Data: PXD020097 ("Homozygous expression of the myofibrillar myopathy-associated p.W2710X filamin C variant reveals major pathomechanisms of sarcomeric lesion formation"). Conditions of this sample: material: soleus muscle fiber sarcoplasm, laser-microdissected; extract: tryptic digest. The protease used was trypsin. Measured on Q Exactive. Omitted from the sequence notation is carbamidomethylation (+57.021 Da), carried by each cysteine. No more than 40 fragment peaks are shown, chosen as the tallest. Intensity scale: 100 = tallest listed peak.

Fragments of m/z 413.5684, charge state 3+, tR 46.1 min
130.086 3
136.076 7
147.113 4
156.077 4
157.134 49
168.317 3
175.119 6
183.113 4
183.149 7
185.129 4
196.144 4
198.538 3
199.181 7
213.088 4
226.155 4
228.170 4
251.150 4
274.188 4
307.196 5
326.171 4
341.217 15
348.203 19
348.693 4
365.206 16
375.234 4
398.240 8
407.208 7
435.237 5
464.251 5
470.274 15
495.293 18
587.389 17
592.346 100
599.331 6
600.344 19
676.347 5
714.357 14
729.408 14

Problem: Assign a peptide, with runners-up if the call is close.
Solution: ALDPLHPPGPPK - very high

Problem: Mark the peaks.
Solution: y(1)-NH3 130.086; y(1) 147.113; a(2) 157.134; b(2) 185.129; internal DP 213.088; y(2)-H2O 226.155; internal LH 251.150; internal LDP 326.171; y(3) 341.217; internal PLH 348.203; y(7)++ 365.206; y(4) 398.240; y(9)++ 470.274; y(5) 495.293; y(6) 592.346; internal PLHPPG 599.331; y(7) 729.408